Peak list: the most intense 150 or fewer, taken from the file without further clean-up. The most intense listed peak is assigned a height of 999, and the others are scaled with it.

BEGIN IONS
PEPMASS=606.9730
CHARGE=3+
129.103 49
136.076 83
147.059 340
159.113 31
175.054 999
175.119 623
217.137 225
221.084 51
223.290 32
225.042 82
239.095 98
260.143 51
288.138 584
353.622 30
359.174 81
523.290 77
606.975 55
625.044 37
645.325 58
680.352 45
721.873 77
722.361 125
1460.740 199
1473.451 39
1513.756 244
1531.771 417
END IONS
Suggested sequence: [+43.0058]-MIATAGADRLQEGMRR
Certainty: 0.40
Neutral mass: 1817.897 Da
What each peak is:
147.059 → a1
175.054 → b1
175.119 → y1
260.143 → y4++
288.138 → b2
359.174 → b3
523.290 → y8++
606.975 → precursor+++
680.352 → y12++
721.873 → y13-H2O++
722.361 → y13-NH3++
1460.740 → y13
1513.756 → y14-H2O
1531.771 → y14

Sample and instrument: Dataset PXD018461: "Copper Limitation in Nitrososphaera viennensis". Sample species: Nitrososphaera viennensis EN76. The sample: strain: EN76; material: cells; treatment: copper limitation (TETA chelator); time: 13 days; extract: TRIzol protein extract. The protease used was trypsin. Acquisition instrument: Q Exactive Plus. The software merged each recognised isotope cluster into one peak at charge 1.